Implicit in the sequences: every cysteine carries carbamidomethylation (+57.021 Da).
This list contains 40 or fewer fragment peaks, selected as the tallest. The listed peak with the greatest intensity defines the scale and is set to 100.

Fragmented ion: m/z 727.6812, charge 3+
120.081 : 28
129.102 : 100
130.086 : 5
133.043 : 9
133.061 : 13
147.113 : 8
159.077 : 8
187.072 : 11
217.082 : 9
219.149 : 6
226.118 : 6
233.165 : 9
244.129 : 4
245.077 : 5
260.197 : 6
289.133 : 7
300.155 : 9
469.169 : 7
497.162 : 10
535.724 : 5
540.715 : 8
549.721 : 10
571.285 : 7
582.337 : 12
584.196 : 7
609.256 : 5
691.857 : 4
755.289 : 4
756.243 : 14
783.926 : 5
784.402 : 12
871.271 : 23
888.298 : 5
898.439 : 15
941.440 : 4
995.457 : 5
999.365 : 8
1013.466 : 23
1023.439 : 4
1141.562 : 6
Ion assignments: y1+ +N = 133.06 | y16++ = 941.44 | b2+ +DA = 187.07 | b3+ +L = 300.16 | b7+ = 784.40 | b10+ +ELD = 1141.56 | y9-NH3+ = 1023.44 | a2+ = 159.08
Putative IDs: {"DALLEELELDHRANGWDAN": "good, 90%"}
Calculated monoisotopic mass: 2180.0134 Da; Precursor mass error: +3.8 ppm; Intensity explained: 15%; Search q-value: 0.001; Observed mass: 2180.022 Da; Order not fixed by the main ion series: D1-A2, L4-L7, E8-D10, H11-A18

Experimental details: The specimen is from Trichoplusia ni. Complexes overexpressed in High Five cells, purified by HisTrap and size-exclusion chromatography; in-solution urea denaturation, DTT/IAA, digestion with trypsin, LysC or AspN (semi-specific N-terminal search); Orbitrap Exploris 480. Sample details: strain: High Five cells; material: purified recombinant human UBR4/KCMF1/CALM1 complex with copurified insect proteins; extract: HisTrap affinity and size-exclusion purification. Protease used: Asp-N. The spectra come from Orbitrap Exploris 480, and fragmentation was by HCD.